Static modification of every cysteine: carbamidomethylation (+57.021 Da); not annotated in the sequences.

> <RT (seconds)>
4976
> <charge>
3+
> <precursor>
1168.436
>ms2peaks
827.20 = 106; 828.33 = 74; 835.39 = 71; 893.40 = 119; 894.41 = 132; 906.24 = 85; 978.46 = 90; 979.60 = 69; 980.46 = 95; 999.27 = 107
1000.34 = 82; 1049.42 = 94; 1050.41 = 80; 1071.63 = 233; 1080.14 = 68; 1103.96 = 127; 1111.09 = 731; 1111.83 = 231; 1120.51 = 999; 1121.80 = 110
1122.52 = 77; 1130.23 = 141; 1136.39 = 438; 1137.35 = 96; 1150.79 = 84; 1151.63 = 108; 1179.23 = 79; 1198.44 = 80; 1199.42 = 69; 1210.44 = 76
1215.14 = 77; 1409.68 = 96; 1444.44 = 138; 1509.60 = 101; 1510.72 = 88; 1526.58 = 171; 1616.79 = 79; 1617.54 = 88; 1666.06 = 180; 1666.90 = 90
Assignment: not identified
Neutral mass: 3502.286 Da

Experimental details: The material is from Mus musculus. Experimental condition: material: hippocampus; time: 9 months of age; extract: TiO2-enriched phosphopeptides. Protein cleavage by trypsin. Mass spectrometer LTQ Orbitrap Elite, fragmentation CID. Expect fragment mass errors of up to 0.5 m/z.